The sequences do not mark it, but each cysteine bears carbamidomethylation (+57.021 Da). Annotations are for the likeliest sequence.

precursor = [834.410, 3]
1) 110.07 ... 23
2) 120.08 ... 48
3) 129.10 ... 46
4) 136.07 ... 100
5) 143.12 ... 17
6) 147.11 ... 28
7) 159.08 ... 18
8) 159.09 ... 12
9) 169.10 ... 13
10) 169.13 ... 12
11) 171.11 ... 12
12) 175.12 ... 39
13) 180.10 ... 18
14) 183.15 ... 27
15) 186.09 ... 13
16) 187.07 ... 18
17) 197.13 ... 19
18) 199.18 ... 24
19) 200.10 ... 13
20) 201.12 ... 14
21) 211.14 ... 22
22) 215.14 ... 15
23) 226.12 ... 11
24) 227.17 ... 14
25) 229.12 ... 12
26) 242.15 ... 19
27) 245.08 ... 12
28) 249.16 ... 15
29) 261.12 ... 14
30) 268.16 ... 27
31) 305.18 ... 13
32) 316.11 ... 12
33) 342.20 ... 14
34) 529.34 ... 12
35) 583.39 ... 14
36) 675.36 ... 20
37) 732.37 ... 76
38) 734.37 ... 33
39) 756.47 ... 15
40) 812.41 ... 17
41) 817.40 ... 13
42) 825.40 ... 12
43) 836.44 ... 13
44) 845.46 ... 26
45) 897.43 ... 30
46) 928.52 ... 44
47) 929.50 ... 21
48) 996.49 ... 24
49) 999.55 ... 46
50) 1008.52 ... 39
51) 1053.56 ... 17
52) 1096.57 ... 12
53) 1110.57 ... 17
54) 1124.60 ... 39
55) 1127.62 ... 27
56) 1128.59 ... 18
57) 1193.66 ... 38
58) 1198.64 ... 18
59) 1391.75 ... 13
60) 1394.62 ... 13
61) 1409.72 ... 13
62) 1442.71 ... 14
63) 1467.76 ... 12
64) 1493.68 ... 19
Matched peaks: 175.12 [y1]; 675.36 [y7]; 732.37 [y8]; 845.46 [y9]; 1008.52 [y10]; 187.07 [b2]; 1394.62 [b15]; 1493.68 [b16]; 159.08 [a2]; 226.12 [int(GPA)]; 242.15 [int(GIA)]; 110.07 [imm(H)]; 120.08 [imm(F)]; 136.07 [imm(Y)]
Best candidate: DADTGIAAIDHGADAVYIGGPAFGAR
Reliability: 90%
Share of listed intensity explained: 33%
Bond coverage: 7 of 25
Precursor neutral mass: 2500.208 Da
Stretches of unproven order: D1-A2, D3-A15, G20-A25
Apparently also in the isolation window: LLDEAQAGDNIGALLR (2+, m/z 834.95): 227.17 [b2]; 342.20 [b3]; 529.34 [y5]; 756.47 [y7]; 928.52 [y9]; 999.55 [y10]; 1198.64 [y12]; 1442.71 [y14]

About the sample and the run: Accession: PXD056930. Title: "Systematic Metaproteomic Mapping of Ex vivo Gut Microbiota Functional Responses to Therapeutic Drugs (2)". Recorded for this sample: organism: human gut metagenome; material: feces (ex vivo cultured gut microbiota). Proteins were subjected to digestion with trypsin. Instrument: Orbitrap Exploris 480 (fragmentation by HCD).